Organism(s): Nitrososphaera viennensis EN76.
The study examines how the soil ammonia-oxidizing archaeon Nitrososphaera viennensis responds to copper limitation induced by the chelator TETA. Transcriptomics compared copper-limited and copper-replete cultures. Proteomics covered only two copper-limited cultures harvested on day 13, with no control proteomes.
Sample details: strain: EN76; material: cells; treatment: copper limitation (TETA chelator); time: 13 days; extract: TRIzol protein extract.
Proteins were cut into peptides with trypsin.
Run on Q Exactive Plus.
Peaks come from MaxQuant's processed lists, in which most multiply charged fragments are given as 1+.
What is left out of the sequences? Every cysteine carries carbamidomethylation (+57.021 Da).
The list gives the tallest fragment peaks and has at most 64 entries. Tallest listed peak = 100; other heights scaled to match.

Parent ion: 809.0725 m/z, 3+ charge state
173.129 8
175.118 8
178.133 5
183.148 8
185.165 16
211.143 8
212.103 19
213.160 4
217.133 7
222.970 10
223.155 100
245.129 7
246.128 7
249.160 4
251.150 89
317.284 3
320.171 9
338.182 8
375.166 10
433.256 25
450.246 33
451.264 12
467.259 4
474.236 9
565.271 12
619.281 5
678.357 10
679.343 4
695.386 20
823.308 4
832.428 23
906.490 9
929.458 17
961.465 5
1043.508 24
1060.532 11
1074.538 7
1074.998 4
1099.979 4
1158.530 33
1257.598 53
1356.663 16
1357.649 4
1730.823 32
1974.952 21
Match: HISIPFPNYVVDNGGHIDFQR (near certain)
PTMs: none; Elemental formula: C111H161N31O31; Theoretical neutral mass: 2424.1975 Da; Precursor mass error: -0.7 ppm; Share of listed intensity explained: 82%; Backbone bonds with an ion: 14 of 20; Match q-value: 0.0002; Order taken from the database: H1-I2, P5-F6, P7-N8, G14-H16, F19-Q20
Assigned peaks:
173.129 8 "n/a"
175.118 8 "y1"
178.133 5 "n/a"
183.148 8 "internal IP-CO"
185.165 16 "n/a"
211.143 8 "internal IP"
212.103 19 "internal PN"
213.160 4 "n/a"
217.133 7 "b4-H2O^2+"
222.970 10 "n/a"
223.155 100 "a2"
245.129 7 "internal PF"
246.128 7 "n/a"
249.160 4 "n/a"
251.150 89 "b2"
317.284 3 "n/a"
320.171 9 "b3-H2O"
338.182 8 "b3"
375.166 10 "internal PNY"
433.256 25 "b4-H2O"
450.246 33 "y3"
451.264 12 "b4"
467.259 4 "n/a"
474.236 9 "internal PNYV"
565.271 12 "y4"
619.281 5 "n/a"
678.357 10 "y5"
679.343 4 "n/a"
695.386 20 "b6"
823.308 4 "n/a"
832.428 23 "n/a"
906.490 9 "b8"
929.458 17 "y8"
961.465 5 "n/a"
1043.508 24 "y9"
1060.532 11 "n/a"
1074.538 7 "n/a"
1074.998 4 "n/a"
1099.979 4 "n/a"
1158.530 33 "y10"
1257.598 53 "y11"
1356.663 16 "y12"
1357.649 4 "n/a"
1730.823 32 "y15"
1974.952 21 "y17"